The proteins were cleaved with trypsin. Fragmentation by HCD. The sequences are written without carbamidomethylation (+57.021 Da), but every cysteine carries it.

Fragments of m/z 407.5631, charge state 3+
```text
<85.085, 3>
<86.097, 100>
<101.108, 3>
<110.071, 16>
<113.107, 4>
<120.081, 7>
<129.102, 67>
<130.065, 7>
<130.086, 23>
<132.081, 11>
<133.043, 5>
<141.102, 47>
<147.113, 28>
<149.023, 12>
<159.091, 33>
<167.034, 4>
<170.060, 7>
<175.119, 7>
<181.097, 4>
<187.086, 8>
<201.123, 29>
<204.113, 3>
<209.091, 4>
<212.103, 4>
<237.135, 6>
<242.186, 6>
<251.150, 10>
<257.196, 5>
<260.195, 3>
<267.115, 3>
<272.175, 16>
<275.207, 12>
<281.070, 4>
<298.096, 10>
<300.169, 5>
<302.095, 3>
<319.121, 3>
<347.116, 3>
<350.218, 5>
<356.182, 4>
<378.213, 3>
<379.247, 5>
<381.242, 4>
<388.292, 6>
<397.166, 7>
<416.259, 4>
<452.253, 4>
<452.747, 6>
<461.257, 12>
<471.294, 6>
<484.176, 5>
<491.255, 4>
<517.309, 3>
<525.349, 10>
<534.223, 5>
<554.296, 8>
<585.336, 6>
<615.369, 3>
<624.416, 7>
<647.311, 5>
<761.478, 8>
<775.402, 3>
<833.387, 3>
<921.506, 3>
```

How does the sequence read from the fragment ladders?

The neutral mass is 1219.667 Da for the 3+ precursor at m/z 407.5631.

y-ion series, C-terminus onward, starting at 19.018 (water plus a proton):
y1 147.113: +128.095 = K
y2 275.207: +128.094 = K
y3 388.292: +113.085 = L/I
y4 525.349: +137.057 = H
y5 624.416: +99.067 = V
y6 761.478: +137.062 = H
y7 921.506: +160.028 = C(+57.02)
The gap from the last y ion to the whole peptide (MH+) is 299.17, which corresponds to maybe L/I + W; order not shown

b series, reading in from the N-terminus, initial value a proton (1.007):
b2 300.169: +299.162 = maybe L/I + W; order not shown
b 833.387: +533.218 = a gap that this step does not resolve
Beyond the last b ion, up to the whole peptide (MH+, less water): 369.28 = a gap that this step does not resolve

What the steps support is (299.162 Da)CHVHLKK; they leave the rest open. Mass does not tell L from I, so L stands for either.

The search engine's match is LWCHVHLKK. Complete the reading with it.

The gap of 299.162 is LW, calculated 299.163.
Its calculated mass is 1219.665 Da, and the precursor gives 1219.667.

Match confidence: 0.99
Peak identities:
- 86.097: immonium L/I
- 101.108: immonium K
- 110.071: immonium H
- 129.102: y1-H2O
- 130.086: y1-NH3
- 133.043: immonium C(cam)
- 147.113: y1
- 159.091: immonium W
- 237.135: int. HV
- 242.186: int. LK
- 251.150: int. HL
- 257.196: y2-H2O
- 272.175: a2
- 275.207: y2
- 298.096: int. CH
- 300.169: b2
- 319.121: int. WC-CO
- 347.116: int. WC
- 350.218: int. VHL
- 379.247: int. HLK
- 381.242: y6^2
- 388.292: y3
- 397.166: int. CHV
- 452.747: y7-NH3^2
- 461.257: y7^2
- 484.176: int. WCH
- 525.349: y4
- 534.223: int. CHVH
- 554.296: y8^2
- 624.416: y5
- 761.478: y6
- 833.387: b6
- 921.506: y7